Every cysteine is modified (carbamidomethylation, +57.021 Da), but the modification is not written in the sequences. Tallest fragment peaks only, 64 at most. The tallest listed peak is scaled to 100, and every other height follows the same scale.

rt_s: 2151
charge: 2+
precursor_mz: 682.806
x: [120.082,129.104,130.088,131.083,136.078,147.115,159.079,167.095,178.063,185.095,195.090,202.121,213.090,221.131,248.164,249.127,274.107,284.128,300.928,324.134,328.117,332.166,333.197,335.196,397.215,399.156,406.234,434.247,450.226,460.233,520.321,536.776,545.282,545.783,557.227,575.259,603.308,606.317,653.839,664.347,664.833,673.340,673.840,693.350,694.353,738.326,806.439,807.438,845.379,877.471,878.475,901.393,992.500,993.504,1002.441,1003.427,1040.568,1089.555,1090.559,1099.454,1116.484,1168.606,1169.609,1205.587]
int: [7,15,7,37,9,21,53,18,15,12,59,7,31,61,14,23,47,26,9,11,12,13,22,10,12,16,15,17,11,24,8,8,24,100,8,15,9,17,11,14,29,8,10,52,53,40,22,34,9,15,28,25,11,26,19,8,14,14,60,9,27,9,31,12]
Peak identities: {"y4": 460.233, "y5 +D": 575.259, "y6 +Y": 738.326, "y7 +Y": 901.393, "y8 +T": 1002.441, "y9 +N": 1116.484, "b2 +TF": 249.127, "y9-NH3": 1099.454, "a2": 221.131, "immonium F": 120.082, "immonium Y": 136.078}
Sequence: TFNTYYDGNNR (0.99)
Calculated monoisotopic mass: 1363.5793 Da
Explained intensity: 18%
Bond coverage: 6 of 10
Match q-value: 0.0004
Source protein: Carbonic anhydrase (RAK27_12085, A0AAW9K5C5)
Protein positions: 229-239
Organism: Carnobacterium maltaromaticum
Likely interfering peptide: SADPDALSGVDSTK/2 at m/z 681.83, with y1 147.115, b2 159.079, y2 248.164, b3 274.107, y3 335.196, y4 450.226, b6 557.227, y6 606.317, y7 693.350, y8 806.439, y9 877.471, y10 992.500, y11 1089.555

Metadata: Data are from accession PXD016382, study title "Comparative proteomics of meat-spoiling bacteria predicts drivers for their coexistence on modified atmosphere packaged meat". Sample conditions: material: bacterial cells; medium: meat simulation medium; time: exponential growth phase. The proteins had been digested by trypsin. Mass spectrometer Q Exactive HF-X, fragmentation HCD.